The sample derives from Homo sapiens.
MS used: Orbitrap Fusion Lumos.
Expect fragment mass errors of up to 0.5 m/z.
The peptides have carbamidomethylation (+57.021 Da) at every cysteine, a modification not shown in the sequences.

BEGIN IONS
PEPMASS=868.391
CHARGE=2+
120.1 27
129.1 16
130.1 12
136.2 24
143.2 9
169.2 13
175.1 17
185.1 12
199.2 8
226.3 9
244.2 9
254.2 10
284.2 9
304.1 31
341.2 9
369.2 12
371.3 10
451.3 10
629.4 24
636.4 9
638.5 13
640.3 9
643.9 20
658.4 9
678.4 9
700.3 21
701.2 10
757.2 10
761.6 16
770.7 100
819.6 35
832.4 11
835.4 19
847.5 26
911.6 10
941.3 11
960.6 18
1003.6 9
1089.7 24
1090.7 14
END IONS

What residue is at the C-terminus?
R (arginine).

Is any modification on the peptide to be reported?
Yes. To report: phosphorylation on S1 and phosphorylation on S4.

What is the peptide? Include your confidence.
S[Phospho]AIS[Phospho]KEIFAPLDER [99%]

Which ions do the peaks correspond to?
120.1 imm F
175.1 y1
254.2 b3-H3PO4
304.1 y2
629.4 y5
643.9 y11-H3PO4^2
678.4 b6-H3PO4
700.3 y6
701.2 y6 iso1
819.6 p-H3PO4^2
847.5 y7
960.6 y8
1089.7 y9
1090.7 y9 iso1

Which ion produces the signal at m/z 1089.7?
Identity of m/z 1089.7: y9 - the last 9 residues (EIFAPLDER), charge 1+.

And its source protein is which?
Syntaxin-binding protein 6 (STXBP6, Q8NFX7), residues 5 to 18.

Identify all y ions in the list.
y1, y2, y5, y6, y7, y8 and y9.